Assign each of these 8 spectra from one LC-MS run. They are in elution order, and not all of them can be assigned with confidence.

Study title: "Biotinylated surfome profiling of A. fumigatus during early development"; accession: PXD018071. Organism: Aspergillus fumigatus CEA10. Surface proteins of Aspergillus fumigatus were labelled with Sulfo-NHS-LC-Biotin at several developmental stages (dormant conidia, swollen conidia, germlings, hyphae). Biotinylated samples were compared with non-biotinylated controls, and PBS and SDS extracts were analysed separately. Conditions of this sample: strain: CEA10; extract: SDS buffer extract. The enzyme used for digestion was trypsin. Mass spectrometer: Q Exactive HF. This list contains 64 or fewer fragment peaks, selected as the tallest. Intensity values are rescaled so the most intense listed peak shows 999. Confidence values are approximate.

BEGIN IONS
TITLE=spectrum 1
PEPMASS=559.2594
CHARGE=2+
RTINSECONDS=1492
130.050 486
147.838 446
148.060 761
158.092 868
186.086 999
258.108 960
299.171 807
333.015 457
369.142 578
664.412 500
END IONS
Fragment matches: 130.050 y1-H2O+, 148.060 y1+, 158.092 a2+, 186.086 b2+, 258.108 y2-H2O+, 299.171 b3+
Best hit: NALASQEQQE
Reliability: 75%
Other candidates: none in contention

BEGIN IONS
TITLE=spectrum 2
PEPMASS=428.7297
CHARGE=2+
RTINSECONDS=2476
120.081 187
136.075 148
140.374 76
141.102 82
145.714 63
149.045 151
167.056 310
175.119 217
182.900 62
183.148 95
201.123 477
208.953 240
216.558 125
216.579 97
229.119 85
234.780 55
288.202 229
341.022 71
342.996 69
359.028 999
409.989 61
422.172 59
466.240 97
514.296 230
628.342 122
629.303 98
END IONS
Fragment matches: 175.119 y1+, 201.123 a2+, 229.119 b2+, 288.202 y2+, 514.296 y4+, 628.342 y5+
Best hit: DLNPEIR
Reliability: 60%
Other candidates: none in contention

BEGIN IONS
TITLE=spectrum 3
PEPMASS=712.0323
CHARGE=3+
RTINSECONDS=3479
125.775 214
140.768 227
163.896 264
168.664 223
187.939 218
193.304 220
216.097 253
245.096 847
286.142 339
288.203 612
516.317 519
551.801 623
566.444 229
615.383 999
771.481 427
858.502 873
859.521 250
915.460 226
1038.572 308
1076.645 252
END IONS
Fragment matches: nothing assigned
Best hit: unidentified

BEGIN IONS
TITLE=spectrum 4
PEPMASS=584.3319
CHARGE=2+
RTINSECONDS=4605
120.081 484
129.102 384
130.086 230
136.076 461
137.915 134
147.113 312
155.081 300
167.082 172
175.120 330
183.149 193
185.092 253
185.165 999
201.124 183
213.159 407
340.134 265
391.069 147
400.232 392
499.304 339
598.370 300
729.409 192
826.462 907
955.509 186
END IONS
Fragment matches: 155.081 GP internal, 175.120 y1+, 185.165 a2+, 213.159 b2+, 400.232 y4+, 499.304 y5+, 598.370 y6+, 729.409 y7+, 826.462 y8+, 955.509 y9+
Best hit: VIEPMVVGPAR
Reliability: 99%
Other candidates: none in contention

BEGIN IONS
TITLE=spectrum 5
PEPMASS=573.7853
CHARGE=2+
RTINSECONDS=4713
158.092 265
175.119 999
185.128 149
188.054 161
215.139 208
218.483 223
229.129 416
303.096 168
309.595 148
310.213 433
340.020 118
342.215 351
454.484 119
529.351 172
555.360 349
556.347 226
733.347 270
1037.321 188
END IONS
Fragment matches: nothing assigned
Best hit: no confident match

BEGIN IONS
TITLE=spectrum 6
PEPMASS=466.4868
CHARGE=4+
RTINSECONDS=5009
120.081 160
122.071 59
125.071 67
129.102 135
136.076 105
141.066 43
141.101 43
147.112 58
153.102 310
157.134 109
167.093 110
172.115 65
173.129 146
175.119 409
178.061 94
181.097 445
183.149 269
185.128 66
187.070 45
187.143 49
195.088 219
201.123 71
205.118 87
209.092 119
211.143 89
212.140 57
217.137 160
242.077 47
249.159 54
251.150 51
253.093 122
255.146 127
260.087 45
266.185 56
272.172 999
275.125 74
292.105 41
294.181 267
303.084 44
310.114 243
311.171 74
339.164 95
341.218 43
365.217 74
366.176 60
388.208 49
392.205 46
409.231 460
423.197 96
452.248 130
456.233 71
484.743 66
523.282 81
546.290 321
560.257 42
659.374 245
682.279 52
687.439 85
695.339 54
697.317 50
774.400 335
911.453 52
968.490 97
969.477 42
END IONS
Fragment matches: nothing assigned
Best hit: no peptide assigned

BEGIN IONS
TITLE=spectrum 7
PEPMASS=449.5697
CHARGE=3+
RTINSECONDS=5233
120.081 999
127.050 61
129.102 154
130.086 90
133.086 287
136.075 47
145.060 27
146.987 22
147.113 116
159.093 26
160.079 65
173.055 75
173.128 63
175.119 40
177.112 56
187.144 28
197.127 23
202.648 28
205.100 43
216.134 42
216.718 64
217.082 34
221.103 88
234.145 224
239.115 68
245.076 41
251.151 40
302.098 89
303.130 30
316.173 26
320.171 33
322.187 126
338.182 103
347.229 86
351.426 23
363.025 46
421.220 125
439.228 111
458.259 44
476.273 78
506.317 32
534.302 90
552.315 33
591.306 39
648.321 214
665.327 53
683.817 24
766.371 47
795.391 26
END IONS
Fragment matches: nothing assigned
Best hit: no reliable match

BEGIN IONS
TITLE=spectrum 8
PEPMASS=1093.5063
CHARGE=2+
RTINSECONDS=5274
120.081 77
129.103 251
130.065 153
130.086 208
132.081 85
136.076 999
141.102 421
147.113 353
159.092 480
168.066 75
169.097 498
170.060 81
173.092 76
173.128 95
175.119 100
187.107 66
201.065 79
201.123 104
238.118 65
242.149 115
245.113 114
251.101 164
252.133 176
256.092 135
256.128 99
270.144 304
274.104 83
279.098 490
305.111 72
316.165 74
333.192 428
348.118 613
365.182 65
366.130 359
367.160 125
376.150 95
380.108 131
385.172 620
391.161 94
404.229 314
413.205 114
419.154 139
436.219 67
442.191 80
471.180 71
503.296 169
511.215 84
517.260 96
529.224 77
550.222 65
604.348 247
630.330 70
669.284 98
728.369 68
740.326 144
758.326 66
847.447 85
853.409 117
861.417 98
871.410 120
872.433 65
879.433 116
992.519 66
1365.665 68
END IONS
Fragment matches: nothing assigned
Best hit: unknown